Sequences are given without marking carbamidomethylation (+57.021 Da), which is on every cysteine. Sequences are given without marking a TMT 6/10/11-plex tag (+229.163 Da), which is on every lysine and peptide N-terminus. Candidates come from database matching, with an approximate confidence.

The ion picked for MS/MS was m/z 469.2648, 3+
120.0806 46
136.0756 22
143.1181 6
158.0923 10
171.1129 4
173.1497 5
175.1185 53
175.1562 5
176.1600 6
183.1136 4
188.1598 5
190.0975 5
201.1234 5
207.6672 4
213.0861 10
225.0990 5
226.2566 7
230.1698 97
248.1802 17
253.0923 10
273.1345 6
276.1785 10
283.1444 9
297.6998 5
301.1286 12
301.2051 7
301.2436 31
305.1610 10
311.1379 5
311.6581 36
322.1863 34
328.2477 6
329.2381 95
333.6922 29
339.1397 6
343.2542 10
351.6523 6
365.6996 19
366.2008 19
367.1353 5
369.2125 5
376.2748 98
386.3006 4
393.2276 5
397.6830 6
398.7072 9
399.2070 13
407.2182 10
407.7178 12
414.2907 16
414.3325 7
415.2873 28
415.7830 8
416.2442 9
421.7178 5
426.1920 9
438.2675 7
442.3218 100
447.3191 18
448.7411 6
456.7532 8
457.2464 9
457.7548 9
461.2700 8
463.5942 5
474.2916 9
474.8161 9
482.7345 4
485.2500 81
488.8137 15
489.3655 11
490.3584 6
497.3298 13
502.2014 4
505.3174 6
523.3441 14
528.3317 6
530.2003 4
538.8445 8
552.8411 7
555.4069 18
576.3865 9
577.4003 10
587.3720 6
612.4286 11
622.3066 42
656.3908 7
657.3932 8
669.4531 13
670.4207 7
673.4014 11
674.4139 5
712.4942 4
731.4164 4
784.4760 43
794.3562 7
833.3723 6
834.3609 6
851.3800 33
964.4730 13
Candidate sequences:
#1 VILGGDHYFR	99%
Elemental formula: C63[13C]4H101N16[15N]O16; Precursor error: +0.6 ppm; Matched intensity: 58%; Cleavages seen: 9 of 9; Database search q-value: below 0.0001; Protein: Kinesin-like protein KIF14 (KIF14, Q15058); Taxon: Homo sapiens; Observed mass: 1404.773 Da; Residues the ladder does not order: none
Identified fragments: 175.1185 y1; 322.1863 y2; 485.2500 y3; 622.3066 y4; 311.6581 y4^2; 794.3562 y6; 397.6830 y6^2; 851.3800 y7; 426.1920 y7^2; 964.4730 y8; 482.7345 y8^2; 329.2381 b1; 442.3218 b2; 555.4069 b3; 612.4286 b4; 669.4531 b5; 784.4760 b6; 461.2700 b7^2; 158.0923 y1-17; 305.1610 y2-17; 833.3723 y7-18; 834.3609 y7-17; 301.2436 a1; 414.3325 a2; 463.5942 precursor-17^3; 143.1181 internal LG-28; 171.1129 internal LG; 225.0990 internal DH-28; 253.0923 internal DH; 273.1345 internal HY-28; 283.1444 internal YF-28; 301.1286 internal HY; 311.1379 internal YF; 367.1353 internal GGDH; 120.0806 immonium F; 136.0756 immonium Y; 230.1698 cleaved tag

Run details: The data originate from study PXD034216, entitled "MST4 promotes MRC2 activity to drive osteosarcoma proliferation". Species sampled: Homo sapiens. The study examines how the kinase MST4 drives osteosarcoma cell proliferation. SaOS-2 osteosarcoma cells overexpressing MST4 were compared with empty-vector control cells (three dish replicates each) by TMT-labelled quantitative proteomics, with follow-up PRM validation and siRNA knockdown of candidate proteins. Conditions of this sample: strain: SaOS-2; material: osteosarcoma cells; tmt mix: MST4 overexpression and empty vector control, three replicates each. Enzymatic digestion was performed using trypsin. MS instrument: Orbitrap Fusion | fragmentation: HCD.